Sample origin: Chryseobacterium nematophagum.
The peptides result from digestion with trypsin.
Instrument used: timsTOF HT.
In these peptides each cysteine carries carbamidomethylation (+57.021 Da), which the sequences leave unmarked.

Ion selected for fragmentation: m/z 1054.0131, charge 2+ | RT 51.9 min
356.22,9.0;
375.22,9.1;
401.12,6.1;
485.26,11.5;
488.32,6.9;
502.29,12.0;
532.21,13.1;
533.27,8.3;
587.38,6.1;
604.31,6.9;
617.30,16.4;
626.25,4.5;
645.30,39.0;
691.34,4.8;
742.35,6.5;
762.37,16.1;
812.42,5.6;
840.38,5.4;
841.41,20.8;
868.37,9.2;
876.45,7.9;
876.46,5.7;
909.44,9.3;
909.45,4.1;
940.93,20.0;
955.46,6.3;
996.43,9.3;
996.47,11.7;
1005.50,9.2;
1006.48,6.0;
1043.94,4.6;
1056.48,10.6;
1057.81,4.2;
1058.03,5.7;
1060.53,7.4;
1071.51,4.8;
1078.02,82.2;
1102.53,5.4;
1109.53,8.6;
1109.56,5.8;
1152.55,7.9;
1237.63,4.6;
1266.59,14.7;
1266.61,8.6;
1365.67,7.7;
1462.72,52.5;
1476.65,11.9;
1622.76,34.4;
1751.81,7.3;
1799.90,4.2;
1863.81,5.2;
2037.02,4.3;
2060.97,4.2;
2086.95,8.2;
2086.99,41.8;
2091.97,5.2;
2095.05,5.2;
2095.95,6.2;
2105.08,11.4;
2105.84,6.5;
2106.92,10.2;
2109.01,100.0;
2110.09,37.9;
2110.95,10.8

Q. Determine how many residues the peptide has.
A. Its length is 17 residues.

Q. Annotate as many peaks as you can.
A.
y3	375.22
y4	488.32
y5	587.38
y7	876.45
y8	1005.50
y9	1152.55
y10	1266.61
y11	1365.67
y12	1462.72
y13	1622.76
y14	1751.81
y15^2+	940.93
b3	356.22
b4	485.26
b5	645.30
b6	742.35
b7	841.41
b8	955.46
b9	1102.53
y15-NH3	1863.81
a5	617.30
IEEC internal	532.21

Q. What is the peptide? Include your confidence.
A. LIEECPVNFECEVLEVK (prob. 99%)